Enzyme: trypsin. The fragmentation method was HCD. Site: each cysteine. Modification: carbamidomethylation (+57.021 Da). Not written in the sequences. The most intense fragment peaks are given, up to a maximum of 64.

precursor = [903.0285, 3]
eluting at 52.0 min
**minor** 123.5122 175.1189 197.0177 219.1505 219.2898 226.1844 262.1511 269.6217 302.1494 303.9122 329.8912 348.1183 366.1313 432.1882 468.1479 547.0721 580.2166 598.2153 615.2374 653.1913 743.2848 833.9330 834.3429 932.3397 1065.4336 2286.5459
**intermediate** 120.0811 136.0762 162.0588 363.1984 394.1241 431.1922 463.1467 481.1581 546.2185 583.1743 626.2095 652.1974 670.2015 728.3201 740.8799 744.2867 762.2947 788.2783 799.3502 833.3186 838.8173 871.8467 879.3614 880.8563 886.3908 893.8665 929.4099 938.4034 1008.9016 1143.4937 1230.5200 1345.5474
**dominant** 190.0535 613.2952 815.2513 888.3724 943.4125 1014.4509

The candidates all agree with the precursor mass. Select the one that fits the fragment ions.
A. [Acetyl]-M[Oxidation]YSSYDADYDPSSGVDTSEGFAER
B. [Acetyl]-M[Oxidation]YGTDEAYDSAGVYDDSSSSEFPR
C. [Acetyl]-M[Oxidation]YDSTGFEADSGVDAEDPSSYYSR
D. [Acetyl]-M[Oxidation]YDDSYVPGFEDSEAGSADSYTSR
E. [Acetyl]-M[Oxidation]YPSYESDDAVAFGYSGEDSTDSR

The answer is D. Matches (b and y ions) = 2 for A, 3 for B, 4 for C, 18 for D and 3 for E.

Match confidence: secure
Explained peaks: {"120.08": "imm F", "136.08": "imm Y", "162.06": "a1", "175.12": "y1", "190.05": "b1", "262.15": "y2", "302.15": "int PGF", "348.12": "int DSY-H2O", "363.20": "y3", "366.13": "int DSY", "394.12": "int YDD", "431.19": "int PGFE", "468.15": "b3", "481.16": "int YDDS", "546.22": "int PGFED", "583.17": "b4", "613.30": "y5", "652.20": "b5-H2O", "670.20": "b5", "728.32": "y6", "799.35": "y7", "815.25": "b6-H2O", "879.36": "y17-H2O 2+", "886.39": "y8", "888.37": "y17 2+", "932.34": "b7", "943.41": "y9", "1014.45": "y10", "1143.49": "y11", "1230.52": "y12", "1345.55": "y13"}